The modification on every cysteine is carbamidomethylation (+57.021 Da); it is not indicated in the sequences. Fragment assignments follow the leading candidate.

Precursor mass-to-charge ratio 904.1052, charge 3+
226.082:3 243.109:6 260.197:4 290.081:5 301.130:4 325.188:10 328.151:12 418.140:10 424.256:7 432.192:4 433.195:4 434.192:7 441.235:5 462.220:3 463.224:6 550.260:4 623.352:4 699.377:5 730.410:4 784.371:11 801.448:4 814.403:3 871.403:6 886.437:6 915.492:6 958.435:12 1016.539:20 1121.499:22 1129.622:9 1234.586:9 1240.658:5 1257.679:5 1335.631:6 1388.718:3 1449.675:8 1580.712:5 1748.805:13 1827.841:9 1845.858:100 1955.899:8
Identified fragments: y17 at 1845.86; y10 at 1121.50; y16 at 1748.81; y9 at 958.44; y7 at 784.37; internal-PLN at 325.19; y17-H2O at 1827.84; y11 at 1234.59; y13 at 1449.68; y18-H2O at 1955.90; internal-PLNV at 424.26; y8 at 871.40; b2 at 243.11; y12 at 1335.63; y4 at 463.22; y14 at 1580.71; internal-PLNVAQ at 623.35; y5 at 550.26; b2-NH3 at 226.08
Peptide candidates:
- NQPLNVAQPPAMNTIYSSPHSSNSR (confidence 0.99)
Elemental formula: C114H180N36O39S
Monoisotopic mass: 2709.2929 Da
Species: Saccharomyces cerevisiae
Observed mass: 2709.294 Da
Residues whose order the peaks leave open: N1-Q2, P3-Q8, P10-A11, P19-H20, S22-R25

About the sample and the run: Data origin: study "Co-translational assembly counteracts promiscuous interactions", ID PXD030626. Organism(s): Saccharomyces cerevisiae. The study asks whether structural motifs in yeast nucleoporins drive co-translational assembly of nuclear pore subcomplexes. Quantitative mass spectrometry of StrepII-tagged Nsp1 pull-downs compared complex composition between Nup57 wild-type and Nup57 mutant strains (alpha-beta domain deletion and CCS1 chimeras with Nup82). Experimental condition: material: affinity pull-down eluate. The protease here was trypsin. MS instrument: Orbitrap Fusion Lumos. Fragment m/z values are singly charged equivalents where a charge could be assigned, and as recorded otherwise.